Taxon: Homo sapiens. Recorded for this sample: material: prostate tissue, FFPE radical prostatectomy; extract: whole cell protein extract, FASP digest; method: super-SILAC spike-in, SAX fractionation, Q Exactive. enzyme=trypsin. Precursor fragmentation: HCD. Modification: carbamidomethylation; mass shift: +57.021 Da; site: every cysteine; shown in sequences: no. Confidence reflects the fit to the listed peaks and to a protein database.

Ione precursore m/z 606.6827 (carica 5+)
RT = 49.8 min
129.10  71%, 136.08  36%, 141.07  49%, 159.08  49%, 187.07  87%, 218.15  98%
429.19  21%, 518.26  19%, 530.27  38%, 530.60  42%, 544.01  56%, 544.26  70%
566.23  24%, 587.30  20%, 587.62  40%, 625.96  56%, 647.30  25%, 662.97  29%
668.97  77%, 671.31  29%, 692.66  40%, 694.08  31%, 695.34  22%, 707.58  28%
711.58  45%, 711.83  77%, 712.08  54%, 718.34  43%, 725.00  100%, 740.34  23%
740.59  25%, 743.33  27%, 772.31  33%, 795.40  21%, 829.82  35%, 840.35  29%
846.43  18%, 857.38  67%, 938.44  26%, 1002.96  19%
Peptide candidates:
1) ADAGKEGNNPAEN(+0.98)GDAKTDQAQKAEGAGDAK: near certain
PTMs: deamidation on N13
Error: +5.4 ppm
Backbone bonds with an ion: 15 of 30
From protein: Non-histone chromosomal protein HMG-17 (HMGN2, P05204)
Protein's organism: Homo sapiens
Precursor neutral mass: 3028.377 Da
Residues whose order the peaks leave open: A1-D2, A3-N8, G14-D15, A16-K17, T18-D19, Q20-Q22, G26-D29, A30-K31
Assigned peaks: 129.10 (y1-H2O), 159.08 (a2), 187.07 (b2), 218.15 (y2), 429.19 (b9^2), 518.26 (y6), 530.27 (y16^3), 530.60 (y16^3 isotope), 587.30 (y12^2), 587.62 (y18^3), 625.96 (y19^3), 647.30 (y7), 668.97 (y20^3), 692.66 (y21^3), 695.34 (y14^2), 718.34 (y8), 725.00 (y22^3), 743.33 (b8), 840.35 (b9-NH3), 846.43 (y9), 857.38 (b9), 938.44 (y19^2), 1002.96 (y20^2)